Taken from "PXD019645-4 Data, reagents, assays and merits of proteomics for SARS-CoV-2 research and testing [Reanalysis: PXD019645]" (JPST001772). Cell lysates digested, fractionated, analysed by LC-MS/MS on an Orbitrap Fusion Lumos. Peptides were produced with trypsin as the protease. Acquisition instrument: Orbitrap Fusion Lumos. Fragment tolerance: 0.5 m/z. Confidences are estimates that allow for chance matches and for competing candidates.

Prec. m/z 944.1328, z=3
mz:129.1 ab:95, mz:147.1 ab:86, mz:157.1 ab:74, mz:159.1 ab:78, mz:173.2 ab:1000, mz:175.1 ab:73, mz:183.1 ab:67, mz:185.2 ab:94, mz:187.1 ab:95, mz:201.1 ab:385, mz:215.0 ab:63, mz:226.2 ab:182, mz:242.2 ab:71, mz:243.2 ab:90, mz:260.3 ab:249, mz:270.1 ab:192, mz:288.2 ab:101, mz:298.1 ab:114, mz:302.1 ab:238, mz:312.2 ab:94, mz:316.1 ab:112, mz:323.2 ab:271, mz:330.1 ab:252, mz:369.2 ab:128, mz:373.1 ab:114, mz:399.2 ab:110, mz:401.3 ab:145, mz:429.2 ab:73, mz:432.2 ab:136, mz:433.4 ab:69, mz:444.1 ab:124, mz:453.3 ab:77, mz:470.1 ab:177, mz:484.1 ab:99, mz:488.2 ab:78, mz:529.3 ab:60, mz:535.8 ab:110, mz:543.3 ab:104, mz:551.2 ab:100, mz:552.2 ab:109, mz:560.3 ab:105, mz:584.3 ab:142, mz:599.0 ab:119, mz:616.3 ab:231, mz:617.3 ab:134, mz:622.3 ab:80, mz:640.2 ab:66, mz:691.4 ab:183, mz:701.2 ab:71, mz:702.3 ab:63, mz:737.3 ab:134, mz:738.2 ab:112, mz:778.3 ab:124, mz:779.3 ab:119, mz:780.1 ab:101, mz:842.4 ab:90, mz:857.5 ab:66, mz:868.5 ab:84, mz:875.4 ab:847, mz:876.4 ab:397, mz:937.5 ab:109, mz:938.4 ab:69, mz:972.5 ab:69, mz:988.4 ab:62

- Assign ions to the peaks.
  a2+ 173.2, y8+ 875.4, y8+ isotope 876.4, b2+ 201.1, b3+ 330.1, y2+ 260.3, a3+ 302.1, y6+ 691.4, b5-H2O+ 470.1, b4+ or b8++ 401.3, y4+ 432.2, y7+ 778.3, y5+ 560.3, y5-NH3+ 543.3, y1-H2O+ 129.1, b3-H2O+ 312.2, y2-NH3+ 243.2, y1+ 147.1, b5+ 488.2, y2-H2O+ 242.2, b2-H2O+ 183.1, y8-H2O+ 857.5, y9+ 988.4

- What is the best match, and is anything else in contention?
  1) SIEASVDVSPPKVEADMSLPSMQGDLK 0.98

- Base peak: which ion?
  The signal at m/z 173.2 is annotated a2+: the first 2 residues (SI), charge 1+, minus CO.

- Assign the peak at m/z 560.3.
  m/z 560.3: y5+, the last 5 residues (QGDLK), charge 1+.

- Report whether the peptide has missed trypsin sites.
  1, C-terminal to K12.

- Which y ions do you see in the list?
  y1, y2, y4, y5, y6, y7, y8 and y9.